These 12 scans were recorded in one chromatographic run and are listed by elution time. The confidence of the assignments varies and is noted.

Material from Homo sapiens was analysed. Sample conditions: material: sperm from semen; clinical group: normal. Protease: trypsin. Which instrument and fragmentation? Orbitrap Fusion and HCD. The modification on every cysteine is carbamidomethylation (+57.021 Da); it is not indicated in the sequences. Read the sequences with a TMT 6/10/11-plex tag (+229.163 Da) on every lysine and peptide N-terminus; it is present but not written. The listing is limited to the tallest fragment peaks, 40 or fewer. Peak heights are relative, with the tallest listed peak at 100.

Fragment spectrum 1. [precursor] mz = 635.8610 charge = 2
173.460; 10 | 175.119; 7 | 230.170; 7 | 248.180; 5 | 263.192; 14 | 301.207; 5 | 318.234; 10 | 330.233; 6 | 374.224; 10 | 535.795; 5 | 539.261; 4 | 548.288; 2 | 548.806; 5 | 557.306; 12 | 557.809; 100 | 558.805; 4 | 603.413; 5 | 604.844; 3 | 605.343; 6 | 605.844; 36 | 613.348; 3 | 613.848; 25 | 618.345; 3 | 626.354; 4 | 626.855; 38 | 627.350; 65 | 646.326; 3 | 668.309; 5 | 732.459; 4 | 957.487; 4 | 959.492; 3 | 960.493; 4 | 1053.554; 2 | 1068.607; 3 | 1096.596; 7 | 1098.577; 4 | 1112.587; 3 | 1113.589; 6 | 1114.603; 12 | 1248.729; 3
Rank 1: none found
Observed mass: 1269.707 Da

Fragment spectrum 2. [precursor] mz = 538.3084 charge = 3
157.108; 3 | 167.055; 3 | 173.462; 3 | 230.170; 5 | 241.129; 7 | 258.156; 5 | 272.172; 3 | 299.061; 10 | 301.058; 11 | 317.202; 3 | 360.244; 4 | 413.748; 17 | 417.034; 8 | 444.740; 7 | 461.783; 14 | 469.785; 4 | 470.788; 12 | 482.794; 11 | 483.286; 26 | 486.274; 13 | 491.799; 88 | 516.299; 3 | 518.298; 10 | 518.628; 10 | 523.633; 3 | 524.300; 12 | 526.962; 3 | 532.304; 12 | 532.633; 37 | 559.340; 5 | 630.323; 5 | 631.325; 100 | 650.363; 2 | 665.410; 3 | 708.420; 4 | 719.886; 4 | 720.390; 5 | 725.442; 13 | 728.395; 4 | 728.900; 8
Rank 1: SAGADTRPTVRPR [0.75]; alternatively none of these [0.25]
Observed mass: 1611.903 Da
Identified fragments: y2 272.17, y6 725.44, y8++ 491.80, b1 317.20, b4 516.30, b5 631.33, b7++ 444.74, y1-H2O 157.11, y6-NH3 708.42, y8-H2O++ 482.79, y8-NH3++ 483.29, a2 360.24, p-H2O+++ 532.30, p-NH3+++ 532.63, internal-TR 258.16, cleaved tag 230.17

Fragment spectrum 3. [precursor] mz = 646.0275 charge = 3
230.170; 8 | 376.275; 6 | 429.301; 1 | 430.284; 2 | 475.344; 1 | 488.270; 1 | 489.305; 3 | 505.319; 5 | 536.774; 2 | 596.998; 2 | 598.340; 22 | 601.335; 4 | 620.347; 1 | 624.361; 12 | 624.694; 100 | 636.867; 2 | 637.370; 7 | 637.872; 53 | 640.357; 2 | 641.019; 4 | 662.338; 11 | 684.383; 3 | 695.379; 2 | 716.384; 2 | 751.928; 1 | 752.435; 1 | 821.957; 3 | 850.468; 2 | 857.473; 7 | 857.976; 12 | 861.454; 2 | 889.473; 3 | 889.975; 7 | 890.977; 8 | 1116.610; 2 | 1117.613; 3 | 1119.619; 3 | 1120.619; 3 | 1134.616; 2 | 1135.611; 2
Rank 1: GM[Oxidation]LDPAEKDEK [0.99]
Calculated monoisotopic mass: 1935.0592 Da; Taxon: Homo sapiens; Observed mass: 1935.061 Da; Termini: one end was not made by the enzyme
Identified fragments: y1 376.28, y2 505.32, y3 620.35, y4++ 489.31, y7++ 637.87, y8++ 695.38, y9++ 751.93, b4 662.34, b9++ 716.38, b4-CH4SO 598.34, p-CH4SO+++ 624.69, p-NH3+++ 640.36, cleaved tag 230.17, y9++ M+1 752.44

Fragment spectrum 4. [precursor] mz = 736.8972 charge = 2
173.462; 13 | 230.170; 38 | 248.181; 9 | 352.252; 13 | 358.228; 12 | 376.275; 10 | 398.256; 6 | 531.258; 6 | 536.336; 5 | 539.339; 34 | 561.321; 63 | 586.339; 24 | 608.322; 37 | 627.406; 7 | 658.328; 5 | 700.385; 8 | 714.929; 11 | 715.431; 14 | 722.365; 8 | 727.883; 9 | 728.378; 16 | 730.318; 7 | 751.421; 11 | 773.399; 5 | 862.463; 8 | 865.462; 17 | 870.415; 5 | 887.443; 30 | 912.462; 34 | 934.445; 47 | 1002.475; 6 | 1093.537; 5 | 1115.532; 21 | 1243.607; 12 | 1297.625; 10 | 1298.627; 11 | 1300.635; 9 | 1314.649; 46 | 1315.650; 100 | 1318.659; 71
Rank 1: QIDNPDYK plus a sodium ion in place of a proton (+21.982 Da), site not determined [0.90]
Taxon: Homo sapiens; Observed mass: 1471.780 Da
Identified fragments: y1 376.28, y2 539.34, y4 751.42, y5 865.46, y6 1002.48, b1 358.23, b3 608.32, b4 722.37, b6 934.45, p-H2O++ 727.88, p-NH3++ 728.38, cleaved tag 230.17

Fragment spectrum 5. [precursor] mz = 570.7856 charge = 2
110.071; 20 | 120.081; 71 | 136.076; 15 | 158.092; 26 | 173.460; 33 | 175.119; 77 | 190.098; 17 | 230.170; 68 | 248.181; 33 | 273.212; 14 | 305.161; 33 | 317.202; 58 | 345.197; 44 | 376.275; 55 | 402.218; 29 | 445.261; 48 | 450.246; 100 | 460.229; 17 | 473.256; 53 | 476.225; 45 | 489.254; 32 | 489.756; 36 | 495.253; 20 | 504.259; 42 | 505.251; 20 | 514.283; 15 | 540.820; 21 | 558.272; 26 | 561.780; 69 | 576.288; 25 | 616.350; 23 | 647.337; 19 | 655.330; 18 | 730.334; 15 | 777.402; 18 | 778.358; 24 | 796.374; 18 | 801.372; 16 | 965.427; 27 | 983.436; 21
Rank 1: DGAW[Dioxidation]GAFR [0.90]
Calculated monoisotopic mass: 1139.5563 Da; Taxon: Homo sapiens; Observed mass: 1139.557 Da
Identified fragments: y1 175.12, y4 450.25, y7 796.37, b1 345.20, b2 402.22, b3 473.26, y1-NH3 158.09, y2-NH3 305.16, b5-H2O 730.33, b6-H2O 801.37, a1 317.20, a3 445.26, p-H2O++ 561.78, F immonium 120.08, cleaved tag 230.17

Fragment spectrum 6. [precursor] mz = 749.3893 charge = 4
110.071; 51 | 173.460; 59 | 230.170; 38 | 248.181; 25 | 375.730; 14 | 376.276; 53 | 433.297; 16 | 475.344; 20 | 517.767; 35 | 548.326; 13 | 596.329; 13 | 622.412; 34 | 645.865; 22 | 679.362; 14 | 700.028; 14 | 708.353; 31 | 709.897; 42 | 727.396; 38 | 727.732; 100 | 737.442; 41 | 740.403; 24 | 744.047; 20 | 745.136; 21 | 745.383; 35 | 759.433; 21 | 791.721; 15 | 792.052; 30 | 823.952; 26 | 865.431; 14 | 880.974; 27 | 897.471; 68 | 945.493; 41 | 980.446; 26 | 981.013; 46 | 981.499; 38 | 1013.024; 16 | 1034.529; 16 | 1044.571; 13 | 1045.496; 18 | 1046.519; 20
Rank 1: ARQYPWGTVQVENEAHCDFVK as its M+2 isotope [0.85]; alternatively none of these [0.15]
Calculated monoisotopic mass: 2991.5067 Da; Taxon: Homo sapiens; Observed mass: 2993.528 Da (M+2 peak)
Identified fragments: y1 376.28, y2 475.34, y3 622.41, y4 737.44, y5 897.47, y6 1034.53, y6++ 517.77, H immonium 110.07, cleaved tag 230.17

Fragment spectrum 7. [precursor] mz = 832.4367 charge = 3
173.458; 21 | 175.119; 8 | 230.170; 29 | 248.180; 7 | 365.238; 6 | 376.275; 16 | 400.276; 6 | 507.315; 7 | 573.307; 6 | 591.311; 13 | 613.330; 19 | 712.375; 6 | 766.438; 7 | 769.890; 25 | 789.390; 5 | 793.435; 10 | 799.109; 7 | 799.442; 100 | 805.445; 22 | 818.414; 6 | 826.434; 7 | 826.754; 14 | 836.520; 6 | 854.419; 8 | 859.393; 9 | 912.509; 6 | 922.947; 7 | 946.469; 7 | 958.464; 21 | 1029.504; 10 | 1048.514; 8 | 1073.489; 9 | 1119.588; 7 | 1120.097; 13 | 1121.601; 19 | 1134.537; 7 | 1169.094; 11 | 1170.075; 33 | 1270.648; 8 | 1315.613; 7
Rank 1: GLPTVRPCN[Deamidated]NYCLNVMK [0.70]; alternatively none of these [0.30]
Observed mass: 2494.288 Da
Identified fragments: y1 376.28, y2 507.32, y8 1270.65, y15++ 1048.51, b2 400.28, b9++ 613.33, b6-NH3 836.52, p-H2O+++ 826.43, p-NH3+++ 826.75, cleaved tag 230.17

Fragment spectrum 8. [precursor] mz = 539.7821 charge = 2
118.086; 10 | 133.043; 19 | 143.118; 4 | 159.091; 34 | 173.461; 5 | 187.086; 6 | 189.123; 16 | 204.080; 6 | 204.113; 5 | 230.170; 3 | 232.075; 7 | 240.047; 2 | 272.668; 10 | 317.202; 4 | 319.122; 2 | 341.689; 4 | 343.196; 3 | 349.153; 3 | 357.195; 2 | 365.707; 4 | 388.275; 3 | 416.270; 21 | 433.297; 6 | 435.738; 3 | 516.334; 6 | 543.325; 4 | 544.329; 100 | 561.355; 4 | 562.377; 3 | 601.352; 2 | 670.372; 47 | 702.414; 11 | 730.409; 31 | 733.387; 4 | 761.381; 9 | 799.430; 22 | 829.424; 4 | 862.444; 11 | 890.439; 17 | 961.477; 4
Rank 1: SVQWCAV [0.99]
Calculated monoisotopic mass: 1077.5480 Da; Taxon: Homo sapiens; Observed mass: 1077.550 Da; Termini: one end was not made by the enzyme
Identified fragments: y1 118.09, y2 189.12, y3 349.15, b1 317.20, b2 416.27, b3 544.33, b4 730.41, b5 890.44, b6 961.48, a2 388.28, a3 516.33, a4 702.41, a5 862.44, internal-CA-CO 204.08, internal-CA 232.08, C(cam) immonium 133.04, W immonium 159.09, cleaved tag 230.17

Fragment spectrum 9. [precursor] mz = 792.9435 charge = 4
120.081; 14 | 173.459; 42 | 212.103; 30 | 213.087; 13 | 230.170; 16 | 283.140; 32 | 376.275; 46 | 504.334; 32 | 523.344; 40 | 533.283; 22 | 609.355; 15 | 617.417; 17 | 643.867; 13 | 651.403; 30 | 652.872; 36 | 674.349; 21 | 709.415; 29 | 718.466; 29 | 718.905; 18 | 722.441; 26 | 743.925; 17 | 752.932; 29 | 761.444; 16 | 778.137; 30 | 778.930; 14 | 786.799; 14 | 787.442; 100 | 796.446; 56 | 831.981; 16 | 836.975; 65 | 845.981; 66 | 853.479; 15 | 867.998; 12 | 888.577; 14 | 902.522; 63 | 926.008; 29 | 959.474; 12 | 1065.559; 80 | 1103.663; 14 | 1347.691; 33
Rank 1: KQPAGNYSLSSVLP[Oxidation]NAPDMAQFK as its M+2 isotope [0.90]
Calculated monoisotopic mass: 3165.7101 Da; Taxon: Homo sapiens; Observed mass: 3167.745 Da (M+2 peak)
Identified fragments: y1 376.28, y2 523.34, y3 651.40, y4 722.44, y5 853.48, y7 1065.56, y7++ 533.28, b7++ 609.36, b8++ 652.87, b9++ 709.42, b10++ 752.93, b11++ 796.45, b12++ 845.98, b13++ 902.52, b8-H2O++ 643.87, b10-H2O++ 743.93, b11-H2O++ 787.44, b12-H2O++ 836.98, internal-PD 213.09, internal-NAP 283.14, F immonium 120.08, cleaved tag 230.17

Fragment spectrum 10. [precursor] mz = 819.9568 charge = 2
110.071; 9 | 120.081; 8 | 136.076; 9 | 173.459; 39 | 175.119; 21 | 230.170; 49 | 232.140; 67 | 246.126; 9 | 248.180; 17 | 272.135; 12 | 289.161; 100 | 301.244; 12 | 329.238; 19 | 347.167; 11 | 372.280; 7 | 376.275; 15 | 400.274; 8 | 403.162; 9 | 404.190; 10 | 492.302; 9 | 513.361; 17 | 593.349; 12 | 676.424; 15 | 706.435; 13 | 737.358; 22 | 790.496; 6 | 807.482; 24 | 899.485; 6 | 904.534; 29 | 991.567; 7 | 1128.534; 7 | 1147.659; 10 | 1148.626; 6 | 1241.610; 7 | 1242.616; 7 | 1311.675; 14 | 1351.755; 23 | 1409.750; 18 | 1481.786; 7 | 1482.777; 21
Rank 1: VYTLTPFLAN[Deamidated]NR [0.99]
Calculated monoisotopic mass: 1637.8980 Da; Taxon: Homo sapiens; Observed mass: 1637.899 Da
Identified fragments: y1 175.12, y2 289.16, y3 404.19, b1 329.24, b2 492.30, b3 593.35, b4 706.44, b5 807.48, b6 904.53, y2-NH3 272.14, a1 301.24, F immonium 120.08, Y immonium 136.08, cleaved tag 230.17

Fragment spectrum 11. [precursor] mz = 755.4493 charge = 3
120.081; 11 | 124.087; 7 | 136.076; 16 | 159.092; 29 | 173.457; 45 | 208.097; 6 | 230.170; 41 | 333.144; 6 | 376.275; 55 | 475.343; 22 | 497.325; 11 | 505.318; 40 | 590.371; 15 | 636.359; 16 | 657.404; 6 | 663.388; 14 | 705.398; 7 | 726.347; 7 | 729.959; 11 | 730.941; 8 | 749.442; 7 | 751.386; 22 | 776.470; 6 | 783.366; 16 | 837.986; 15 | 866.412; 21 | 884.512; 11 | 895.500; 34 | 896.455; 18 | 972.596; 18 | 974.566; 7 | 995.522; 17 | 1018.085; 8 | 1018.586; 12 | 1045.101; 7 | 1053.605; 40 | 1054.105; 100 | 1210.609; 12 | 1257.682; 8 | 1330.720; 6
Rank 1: no peptide assigned
Observed mass: 2263.326 Da

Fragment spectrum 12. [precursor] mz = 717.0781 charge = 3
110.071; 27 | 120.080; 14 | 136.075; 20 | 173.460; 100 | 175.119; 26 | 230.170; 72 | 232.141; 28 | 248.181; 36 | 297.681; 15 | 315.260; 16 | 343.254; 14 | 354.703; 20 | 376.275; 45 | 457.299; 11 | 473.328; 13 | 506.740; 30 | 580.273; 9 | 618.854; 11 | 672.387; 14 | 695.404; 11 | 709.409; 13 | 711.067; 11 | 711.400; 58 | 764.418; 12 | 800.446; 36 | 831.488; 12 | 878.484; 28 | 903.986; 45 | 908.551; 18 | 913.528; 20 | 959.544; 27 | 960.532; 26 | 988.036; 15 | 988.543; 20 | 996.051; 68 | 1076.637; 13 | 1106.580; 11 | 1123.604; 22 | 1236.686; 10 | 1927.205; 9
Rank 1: LGGSQQLLNYKQEGR [0.99]
Calculated monoisotopic mass: 2148.2057 Da; Taxon: Homo sapiens; Observed mass: 2148.212 Da; Termini: one end was not made by the enzyme
Identified fragments: y1 175.12, y2 232.14, y7 1123.60, y8 1236.69, y8++ 618.85, y14++ 903.99, b1 343.25, b3 457.30, b5 672.39, b6 800.45, b7 913.53, b13++ 959.54, y7-NH3 1106.58, a1 315.26, p-H2O+++ 711.07, p-NH3+++ 711.40, Y immonium 136.08, cleaved tag 230.17